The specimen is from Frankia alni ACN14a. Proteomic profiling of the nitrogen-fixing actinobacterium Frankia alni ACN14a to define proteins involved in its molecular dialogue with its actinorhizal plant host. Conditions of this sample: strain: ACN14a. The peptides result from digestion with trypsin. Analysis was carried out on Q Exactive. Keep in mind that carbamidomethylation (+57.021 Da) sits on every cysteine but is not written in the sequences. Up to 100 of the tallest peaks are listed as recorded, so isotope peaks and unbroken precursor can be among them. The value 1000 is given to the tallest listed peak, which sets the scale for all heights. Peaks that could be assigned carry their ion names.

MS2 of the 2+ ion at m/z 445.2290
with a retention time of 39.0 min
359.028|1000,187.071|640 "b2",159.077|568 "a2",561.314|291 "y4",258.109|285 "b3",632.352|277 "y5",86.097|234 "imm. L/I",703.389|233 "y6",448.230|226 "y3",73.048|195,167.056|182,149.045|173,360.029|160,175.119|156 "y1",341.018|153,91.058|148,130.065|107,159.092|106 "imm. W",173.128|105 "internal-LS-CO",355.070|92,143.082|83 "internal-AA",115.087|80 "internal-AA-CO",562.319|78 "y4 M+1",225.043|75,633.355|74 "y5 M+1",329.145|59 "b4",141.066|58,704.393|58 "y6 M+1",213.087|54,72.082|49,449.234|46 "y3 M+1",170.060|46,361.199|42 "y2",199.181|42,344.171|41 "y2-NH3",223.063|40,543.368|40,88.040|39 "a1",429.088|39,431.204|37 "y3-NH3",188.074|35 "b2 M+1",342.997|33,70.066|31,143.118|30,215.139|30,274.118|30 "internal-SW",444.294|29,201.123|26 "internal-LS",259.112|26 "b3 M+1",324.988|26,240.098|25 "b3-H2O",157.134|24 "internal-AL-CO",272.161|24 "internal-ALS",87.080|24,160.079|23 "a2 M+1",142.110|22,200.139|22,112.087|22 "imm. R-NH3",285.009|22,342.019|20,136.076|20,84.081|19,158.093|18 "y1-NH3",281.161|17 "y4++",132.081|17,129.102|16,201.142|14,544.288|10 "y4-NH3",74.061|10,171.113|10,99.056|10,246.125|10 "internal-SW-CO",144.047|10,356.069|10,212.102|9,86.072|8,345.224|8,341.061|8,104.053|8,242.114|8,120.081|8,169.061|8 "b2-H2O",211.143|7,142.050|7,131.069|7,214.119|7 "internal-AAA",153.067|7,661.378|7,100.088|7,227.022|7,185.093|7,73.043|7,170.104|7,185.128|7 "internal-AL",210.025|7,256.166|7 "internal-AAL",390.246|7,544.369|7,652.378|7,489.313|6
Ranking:
1. DAAALSWR (99%)
Modifications: none
Organism: Frankia alni
Observed mass: 888.443 Da
Stretches of unproven order: D1-A2